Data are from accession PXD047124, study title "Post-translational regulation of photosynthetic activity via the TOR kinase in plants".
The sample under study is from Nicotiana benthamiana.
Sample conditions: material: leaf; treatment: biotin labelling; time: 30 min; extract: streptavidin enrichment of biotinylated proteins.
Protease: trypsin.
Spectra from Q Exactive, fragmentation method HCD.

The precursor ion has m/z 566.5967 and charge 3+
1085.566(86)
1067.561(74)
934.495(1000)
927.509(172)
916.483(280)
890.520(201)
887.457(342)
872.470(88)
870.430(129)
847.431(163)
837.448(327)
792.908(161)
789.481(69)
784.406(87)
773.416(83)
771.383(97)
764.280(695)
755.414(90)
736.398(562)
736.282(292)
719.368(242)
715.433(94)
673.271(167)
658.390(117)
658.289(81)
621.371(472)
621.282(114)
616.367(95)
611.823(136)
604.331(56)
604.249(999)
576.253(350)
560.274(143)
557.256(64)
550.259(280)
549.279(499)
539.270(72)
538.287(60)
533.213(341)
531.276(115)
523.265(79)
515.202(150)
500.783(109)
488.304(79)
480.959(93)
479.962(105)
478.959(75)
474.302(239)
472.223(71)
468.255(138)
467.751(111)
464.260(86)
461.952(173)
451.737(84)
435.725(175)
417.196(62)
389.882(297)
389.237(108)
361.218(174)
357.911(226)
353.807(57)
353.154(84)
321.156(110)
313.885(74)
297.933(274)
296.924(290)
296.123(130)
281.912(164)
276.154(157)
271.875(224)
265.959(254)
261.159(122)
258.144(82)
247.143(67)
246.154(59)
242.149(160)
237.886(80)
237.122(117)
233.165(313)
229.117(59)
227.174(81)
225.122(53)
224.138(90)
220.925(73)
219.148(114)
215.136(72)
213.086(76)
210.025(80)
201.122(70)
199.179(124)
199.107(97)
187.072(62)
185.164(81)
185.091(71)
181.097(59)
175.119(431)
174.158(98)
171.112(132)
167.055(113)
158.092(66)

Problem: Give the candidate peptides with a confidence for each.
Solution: RC(cam)ESAC(cam)PTDFLSVR (prob. 99%)

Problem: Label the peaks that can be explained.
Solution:
ion	m/z
y(1)	175.119
y(3)	361.218
y(4)	474.302
y(5)	621.371
y(6)	736.398
y(7)	837.448
y(8)	934.495
y(8)++	467.751
b(4)	533.213
b(5)	604.249
b(6)	764.280
y(1)-NH3	158.092
y(6)-NH3	719.368
y(8)-H2O	916.483
b(4)-H2O	515.202
a(5)	576.253
a(6)	736.282

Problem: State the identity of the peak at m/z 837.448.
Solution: The ion observed at m/z 837.448 is y(7). It represents the last 7 residues (TDFLSVR), charge 1+.

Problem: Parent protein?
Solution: Photosystem I iron-sulfur center (psaC, Q3C1Q3, Nicotiana sylvestris), residues 53 to 66.

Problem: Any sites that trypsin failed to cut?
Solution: Missed cleavages: 1; C-terminal to R1.

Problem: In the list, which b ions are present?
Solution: b4, b5 and b6.